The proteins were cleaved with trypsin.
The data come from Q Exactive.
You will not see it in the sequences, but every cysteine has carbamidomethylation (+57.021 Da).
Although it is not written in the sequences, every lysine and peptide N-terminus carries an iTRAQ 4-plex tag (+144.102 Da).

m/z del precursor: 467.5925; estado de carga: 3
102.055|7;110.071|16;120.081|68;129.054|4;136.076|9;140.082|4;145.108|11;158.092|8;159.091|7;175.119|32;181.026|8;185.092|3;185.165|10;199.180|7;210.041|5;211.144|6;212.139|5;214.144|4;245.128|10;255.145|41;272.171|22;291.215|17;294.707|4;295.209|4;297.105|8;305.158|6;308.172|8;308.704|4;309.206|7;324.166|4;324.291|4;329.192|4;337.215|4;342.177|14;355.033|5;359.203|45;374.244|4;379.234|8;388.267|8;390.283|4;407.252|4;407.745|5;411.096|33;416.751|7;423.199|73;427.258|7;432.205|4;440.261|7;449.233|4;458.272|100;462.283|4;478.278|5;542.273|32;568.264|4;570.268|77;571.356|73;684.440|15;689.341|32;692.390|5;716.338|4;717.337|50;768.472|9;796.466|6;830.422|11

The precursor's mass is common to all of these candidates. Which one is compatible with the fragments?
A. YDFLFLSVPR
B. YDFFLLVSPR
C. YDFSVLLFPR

B, i.e. YDFFLLVSPR. A count of matched b and y ions gives 8 for A, 11 for B and 5 for C.

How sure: high
Ion assignments: 120.081 immonium F, 136.076 immonium Y, 145.108 cleaved tag, 158.092 y1-NH3+, 175.119 y1+, 185.092 internal SP, 255.145 y2-NH3+, 272.171 y2+, 308.172 b1+, 342.177 y3-NH3+, 359.203 y3+, 374.244 internal FLL, 407.252 y7-H2O++, 407.745 y7-NH3++, 423.199 b2+, 440.261 y4-H2O+, 458.272 y4+, 542.273 a3+, 570.268 b3+, 571.356 y5+, 684.440 y6+, 689.341 a4+, 717.337 b4+, 830.422 b5+